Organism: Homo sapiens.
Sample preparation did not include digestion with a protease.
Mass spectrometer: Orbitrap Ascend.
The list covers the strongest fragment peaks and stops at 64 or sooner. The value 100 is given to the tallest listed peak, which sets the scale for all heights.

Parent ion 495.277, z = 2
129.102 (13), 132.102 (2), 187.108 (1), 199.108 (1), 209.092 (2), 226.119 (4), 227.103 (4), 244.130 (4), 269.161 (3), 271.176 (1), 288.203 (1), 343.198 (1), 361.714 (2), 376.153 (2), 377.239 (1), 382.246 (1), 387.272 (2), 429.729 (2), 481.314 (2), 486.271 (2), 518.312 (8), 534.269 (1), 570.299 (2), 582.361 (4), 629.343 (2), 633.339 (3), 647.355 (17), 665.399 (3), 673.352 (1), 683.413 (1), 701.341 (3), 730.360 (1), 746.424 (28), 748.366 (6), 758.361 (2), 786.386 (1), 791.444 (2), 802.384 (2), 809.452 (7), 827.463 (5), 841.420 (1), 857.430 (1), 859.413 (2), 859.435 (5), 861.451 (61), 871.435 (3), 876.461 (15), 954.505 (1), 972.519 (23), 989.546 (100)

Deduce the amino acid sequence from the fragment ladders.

A neutral mass of 988.539 Da follows from the precursor at m/z 495.277 with charge 2+.

In the y series, reading runs from the C-terminus and begins at water plus a proton (19.018):
y1 132.102: +113.084 = L/I
y2 288.203: +156.101 = R
y3 387.272: +99.069 = V
y4 518.312: +131.040 = M
y5 647.355: +129.043 = E
y6 746.424: +99.069 = V
y7 861.451: +115.027 = D
Going from the last y ion to the whole peptide (MH+): 128.10 = K

Reading from the N-terminal end, the b series starts at a proton (1.007):
b2 244.130: +243.123 = tentatively D + K, or R + S, order unknown
b3 343.198: +99.068 = V

Peptide matched to the spectrum: KDVEMVRL, computed mass 988.538 Da. The mass differences alone cannot distinguish L from I.

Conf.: 99%
Peak annotations:
y1 132.102
b2-H2O 226.119
b2-NH3 227.103
b2 244.130
y2-NH3 271.176
y2 288.203
b3 343.198
y3 387.272
b7++ 429.729
p-H2O++ 486.271
y4 518.312
y5-H2O 629.343
y5 647.355
y6 746.424
b7-NH3 841.420
y7 861.451
p 989.546